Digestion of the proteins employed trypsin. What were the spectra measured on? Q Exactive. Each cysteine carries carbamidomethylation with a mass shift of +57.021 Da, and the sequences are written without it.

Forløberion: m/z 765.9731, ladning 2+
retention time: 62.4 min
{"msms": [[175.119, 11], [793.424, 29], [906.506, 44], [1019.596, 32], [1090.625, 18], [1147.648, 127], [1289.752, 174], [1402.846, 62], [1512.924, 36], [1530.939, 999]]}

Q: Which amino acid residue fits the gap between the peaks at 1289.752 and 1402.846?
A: The spacing of 113.094 matches leucine or isoleucine (L/I), whose residue mass is 113.084.

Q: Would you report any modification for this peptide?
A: Yes, this peptide carries methylation on K3.

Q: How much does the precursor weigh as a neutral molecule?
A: 1529.932 Da, calculated as (m/z − 1.00728) × 2.

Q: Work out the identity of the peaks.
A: y1 +R at 175.119 | y7 at 793.424 | y8 +L at 906.506 | y9 +I at 1019.596 | y10 +A at 1090.625 | y11 +G at 1147.648 | y12 +K(me) at 1289.752 | y13 +L at 1402.846 | precursor at 1530.939

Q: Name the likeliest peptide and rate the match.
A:
1. KLK(me)GAILTTMLATR (fairly confident)

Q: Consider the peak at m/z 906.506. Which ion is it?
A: m/z 906.506 = y8; the last 8 residues (LTTMLATR), charge 1+.